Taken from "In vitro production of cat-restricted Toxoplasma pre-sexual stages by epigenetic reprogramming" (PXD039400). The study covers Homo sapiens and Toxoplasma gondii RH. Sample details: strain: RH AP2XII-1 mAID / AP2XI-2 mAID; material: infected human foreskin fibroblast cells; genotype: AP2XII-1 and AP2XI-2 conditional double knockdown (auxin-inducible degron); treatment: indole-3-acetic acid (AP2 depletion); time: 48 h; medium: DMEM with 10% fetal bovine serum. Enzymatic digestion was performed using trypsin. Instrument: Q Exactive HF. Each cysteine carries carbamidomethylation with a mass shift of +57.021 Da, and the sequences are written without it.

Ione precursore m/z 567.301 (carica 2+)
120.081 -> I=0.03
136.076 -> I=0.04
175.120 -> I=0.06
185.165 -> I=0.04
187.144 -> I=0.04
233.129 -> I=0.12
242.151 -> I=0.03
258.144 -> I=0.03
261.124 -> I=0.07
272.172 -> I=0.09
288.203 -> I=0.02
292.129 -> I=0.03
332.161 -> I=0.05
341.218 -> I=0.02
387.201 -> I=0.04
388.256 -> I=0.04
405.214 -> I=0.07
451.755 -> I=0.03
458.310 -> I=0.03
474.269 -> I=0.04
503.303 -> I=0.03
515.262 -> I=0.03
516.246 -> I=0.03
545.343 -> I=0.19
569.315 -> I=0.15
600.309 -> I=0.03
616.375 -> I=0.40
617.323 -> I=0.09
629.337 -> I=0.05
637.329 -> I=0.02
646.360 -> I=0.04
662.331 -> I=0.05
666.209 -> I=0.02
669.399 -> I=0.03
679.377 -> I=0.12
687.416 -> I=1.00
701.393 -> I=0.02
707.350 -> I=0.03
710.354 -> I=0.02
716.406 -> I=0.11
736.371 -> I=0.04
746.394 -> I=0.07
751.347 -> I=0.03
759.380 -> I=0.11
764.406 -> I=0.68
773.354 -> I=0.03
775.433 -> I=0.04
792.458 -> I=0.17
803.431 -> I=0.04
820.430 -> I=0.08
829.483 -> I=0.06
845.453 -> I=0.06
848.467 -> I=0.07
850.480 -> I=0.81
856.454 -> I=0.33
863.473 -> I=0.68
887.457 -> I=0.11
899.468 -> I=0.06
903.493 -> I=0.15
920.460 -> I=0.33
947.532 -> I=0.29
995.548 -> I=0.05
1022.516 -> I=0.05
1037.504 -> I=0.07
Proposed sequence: ADPYAASLLGR - 99%
Modifications: none; Chemical formula: C50H80N14O16; Theoretical neutral mass: 1132.5877 Da; Share of listed intensity explained: 37%; Bond coverage: 7 of 10; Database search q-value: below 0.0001; Protein match: Uncharacterized protein (TGRH88_035250, A0A7J6K7Z4); Species: Toxoplasma gondii
Identified fragments:
y1 175.120
y4 458.310
y5 545.343
y6 616.375
y7 687.416
y8 850.480
y9 947.532
y9²⁺ 474.269
internal-PYA 332.161
immonium Y 136.076